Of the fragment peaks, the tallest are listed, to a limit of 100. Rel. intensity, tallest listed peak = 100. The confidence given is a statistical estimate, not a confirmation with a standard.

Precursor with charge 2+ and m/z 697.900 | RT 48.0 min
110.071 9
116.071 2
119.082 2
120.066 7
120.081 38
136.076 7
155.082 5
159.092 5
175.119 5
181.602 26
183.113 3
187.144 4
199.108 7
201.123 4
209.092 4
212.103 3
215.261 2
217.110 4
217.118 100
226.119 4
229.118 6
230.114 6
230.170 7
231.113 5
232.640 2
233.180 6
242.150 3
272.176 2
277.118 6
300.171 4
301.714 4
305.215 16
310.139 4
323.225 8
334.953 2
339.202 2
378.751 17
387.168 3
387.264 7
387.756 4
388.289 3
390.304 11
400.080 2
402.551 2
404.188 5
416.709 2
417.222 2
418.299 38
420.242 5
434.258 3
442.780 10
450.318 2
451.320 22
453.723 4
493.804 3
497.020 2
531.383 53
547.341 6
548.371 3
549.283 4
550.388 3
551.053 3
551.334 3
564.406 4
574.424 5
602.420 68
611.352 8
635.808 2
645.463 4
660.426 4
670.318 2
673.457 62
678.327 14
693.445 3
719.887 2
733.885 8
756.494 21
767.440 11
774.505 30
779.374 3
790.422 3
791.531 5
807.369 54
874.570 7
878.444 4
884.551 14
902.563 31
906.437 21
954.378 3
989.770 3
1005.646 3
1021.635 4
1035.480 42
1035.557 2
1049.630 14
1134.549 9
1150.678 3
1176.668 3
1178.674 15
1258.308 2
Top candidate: [TMTpro]-ILAATQFEPT [99%]
Modified residues: a TMTpro tag on the N-terminus
Molecular formula: C58[13C]7H104N12[15N]2O19
Monoisotopic mass: 1393.7778 Da
Explained intensity: 54%
Bonds covered: 9 of 9
Observed mass: 1393.785 Da
Residues whose order the peaks leave open: none
Identified fragments: {"y1": 120.066, "y2": 217.118, "b1": 418.299, "b2": 531.383, "b3": 602.420, "b4": 673.457, "b5": 774.505, "b6": 902.563, "b7": 1049.630, "b8": 1178.674, "y2-H2O": 199.108, "b5-H2O": 756.494, "b6-H2O": 884.551, "a1": 390.304, "a3": 574.424, "a4": 645.463, "a6": 874.570, "a7": 1021.635, "a8": 1150.678, "int. TQ-H2O": 212.103, "int. TQ": 230.114, "int. FE": 277.118, "F immonium": 120.081, "intact tag": 305.215}

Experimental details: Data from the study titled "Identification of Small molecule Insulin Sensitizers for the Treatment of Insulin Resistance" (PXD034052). Organism: Mus musculus. The study develops a luminescence-based high-throughput assay for GLUT4 translocation and identifies a small-molecule insulin sensitizer that acts through Unc119 proteins, independently of PPAR. Proteomics samples were TMTpro 16-plex labelled, pooled and fractionated, so each run holds a mix of conditions. The sample: multiplex: pooled TMTpro-16plex channels of mixed experimental conditions. The proteins were cleaved with trypsin. The fragmentation method was HCD, and the measurements were made on Orbitrap Eclipse.